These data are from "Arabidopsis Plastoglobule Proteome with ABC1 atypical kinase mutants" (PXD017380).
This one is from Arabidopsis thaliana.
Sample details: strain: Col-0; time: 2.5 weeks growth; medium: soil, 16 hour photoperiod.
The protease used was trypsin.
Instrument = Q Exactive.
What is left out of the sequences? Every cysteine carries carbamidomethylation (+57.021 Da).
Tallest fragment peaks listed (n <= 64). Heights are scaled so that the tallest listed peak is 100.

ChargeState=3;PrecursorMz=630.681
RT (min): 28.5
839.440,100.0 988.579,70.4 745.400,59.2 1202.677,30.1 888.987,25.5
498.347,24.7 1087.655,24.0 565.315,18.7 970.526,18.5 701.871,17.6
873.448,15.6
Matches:
1. IVSTSAEDVSSSTKPLIR [90%]
Mods: none
Calculated mass: 1889.0106 Da
Bonds covered: 8 of 17
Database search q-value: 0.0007
Precursor neutral mass: 1889.021 Da
Order not fixed by the main ion series: S3-T4, A6-E7, S10-K14, P15-R18
Peak identities:
839.440,100.0 [y(16)(2+)] 988.579,70.4 [y(9)] 745.400,59.2 [y(14)(2+)] 1202.677,30.1 [y(11)] 888.987,25.5 [y(17)(2+)]
498.347,24.7 [y(4)] 1087.655,24.0 [y(10)] 565.315,18.7 [none] 970.526,18.5 [none] 701.871,17.6 [y(13)(2+)]
873.448,15.6 [none]